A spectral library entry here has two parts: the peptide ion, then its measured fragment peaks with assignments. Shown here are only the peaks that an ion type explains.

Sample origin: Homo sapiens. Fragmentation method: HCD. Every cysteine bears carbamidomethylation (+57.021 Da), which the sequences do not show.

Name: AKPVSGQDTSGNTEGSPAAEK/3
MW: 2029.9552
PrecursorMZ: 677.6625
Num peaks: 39
127.051 3 SG-H2O internal
129.103 100 y1-H2O
130.087 5 y1-NH3
141.103 3 PA-CO internal
145.062 5 SG internal
147.114 13 y1
169.098 7 PA internal
169.135 34 PV-CO internal
185.093 4 SP internal
187.110 3 VS internal
197.130 13 PV internal
199.073 5 DT-H2O internal
200.141 15 b2
216.100 5 NT internal
217.084 3 DT internal
240.135 15 PAA internal
255.111 6 SGQ-H2O internal
258.146 21 y5 2+
273.120 4 SGQ internal
276.158 13 y2
284.162 6 PVS internal
341.186 5 PVSG internal
347.196 23 y3
369.181 23 PAAE internal
388.149 11 SGQD internal
418.230 5 y4
469.245 12 PVSGQ internal
497.272 6 y5-H2O
515.286 75 y5
584.273 16 PVSGQD internal
602.318 18 y6
641.334 7 y7-H2O
659.343 91 y7
770.374 13 y8-H2O
783.408 6 b8
788.384 29 y8
889.430 16 y9
1043.475 5 y11-NH3
1130.508 5 y12-NH3
P(correct): 0.99

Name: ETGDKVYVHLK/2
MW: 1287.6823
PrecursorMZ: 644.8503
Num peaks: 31
110.071 100 Imm-H
129.102 91 y1-H2O
130.086 12 y1-NH3
136.076 35 Imm-Y
147.113 23 y1
159.076 3 TG internal
203.103 11 a2
213.086 9 b2-H2O
231.096 5 b2
242.185 3 y2-H2O
244.129 6 DK internal
251.150 12 HL internal
260.197 25 y2
397.255 23 y3
496.324 5 y4
506.247 15 b9-H2O 2+
506.742 6 b9-NH3 2+
515.254 13 b9 2+
571.793 7 b10 2+
580.327 9 y10 2+
612.299 9 b6-H2O
630.306 3 b6
635.844 29 prec-H2O 2+
659.385 17 y5
758.454 14 y6
874.428 12 b8-H2O
886.551 6 y7
892.442 13 b8
1011.484 9 b9-H2O
1029.496 6 b9
1058.596 9 y9
P(correct): 0.99

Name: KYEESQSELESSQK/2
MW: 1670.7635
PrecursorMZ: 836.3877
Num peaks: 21
129.102 100 y1-H2O
130.086 17 y1-NH3
136.076 11 Imm-Y
147.113 26 y1
257.161 12 y2-H2O
258.145 29 y2-NH3
275.172 17 y2
292.166 25 b2
362.204 24 y3
421.209 13 b3
449.234 42 y4
578.277 31 y5
691.361 23 y6
827.883 12 prec-NH3 2+
889.425 14 y8-H2O
907.436 21 y8
964.394 19 b8-NH3
981.421 24 b8
1122.531 37 y10
1380.615 34 y12
1543.683 25 y13
P(correct): 0.99